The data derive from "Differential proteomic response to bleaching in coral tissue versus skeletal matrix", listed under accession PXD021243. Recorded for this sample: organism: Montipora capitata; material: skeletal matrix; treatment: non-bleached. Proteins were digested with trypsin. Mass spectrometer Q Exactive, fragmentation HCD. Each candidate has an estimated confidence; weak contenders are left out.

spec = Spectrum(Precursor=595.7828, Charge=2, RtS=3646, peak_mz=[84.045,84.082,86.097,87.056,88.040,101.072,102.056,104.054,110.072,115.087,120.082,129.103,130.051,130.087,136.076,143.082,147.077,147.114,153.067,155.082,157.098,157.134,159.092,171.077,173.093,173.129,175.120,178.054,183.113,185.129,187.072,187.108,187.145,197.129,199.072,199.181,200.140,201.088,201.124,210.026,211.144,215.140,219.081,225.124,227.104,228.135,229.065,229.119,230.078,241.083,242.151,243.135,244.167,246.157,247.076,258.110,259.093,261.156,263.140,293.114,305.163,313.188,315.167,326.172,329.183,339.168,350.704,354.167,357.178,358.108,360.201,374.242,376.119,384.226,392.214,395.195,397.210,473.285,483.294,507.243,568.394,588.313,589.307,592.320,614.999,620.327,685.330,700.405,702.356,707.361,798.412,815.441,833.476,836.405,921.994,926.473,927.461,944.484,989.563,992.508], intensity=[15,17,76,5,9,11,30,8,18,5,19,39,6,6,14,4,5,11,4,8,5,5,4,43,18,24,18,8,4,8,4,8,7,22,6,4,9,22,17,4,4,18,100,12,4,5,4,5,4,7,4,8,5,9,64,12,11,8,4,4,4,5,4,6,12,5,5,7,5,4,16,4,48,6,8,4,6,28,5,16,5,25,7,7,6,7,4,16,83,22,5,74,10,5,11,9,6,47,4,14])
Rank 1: DMELNDLNAR
Certainty: 99%
Modifications: none
Elemental formula: C47H79N15O19S
Error: +9.5 ppm
Share of listed intensity explained: 55%
Backbone bonds with an ion: 8 of 9
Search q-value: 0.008
Fragment matches: 175.120 is y(1) +R, 246.157 is y(2) +A, 360.201 is y(3) +N, 473.285 is y(4) +L, 588.313 is y(5) +D, 702.356 is y(6) +N, 815.441 is y(7) +L, 944.484 is y(8) +E, 247.076 is b(2) +DM, 376.119 is b(3) +E, 685.330 is y(6)-17, 798.412 is y(7)-17, 926.473 is y(8)-18, 927.461 is y(8)-17, 229.065 is b(2)-18, 358.108 is b(3)-18, 88.040 is a(1), 219.081 is a(2), 200.140 is LN-28 internal, 201.124 is DL-28 internal, 215.140 is EL-28 internal, 225.124 is EL-18 internal, 228.135 is LN internal, 229.119 is DL internal, 230.078 is ND internal, 243.135 is EL internal, 339.168 is ELN-18 internal, 357.178 is ELN internal, 84.045 is Imm-E-18, 86.097 is Imm-L/I, 87.056 is Imm-N, 102.056 is Imm-E, 104.054 is Imm-M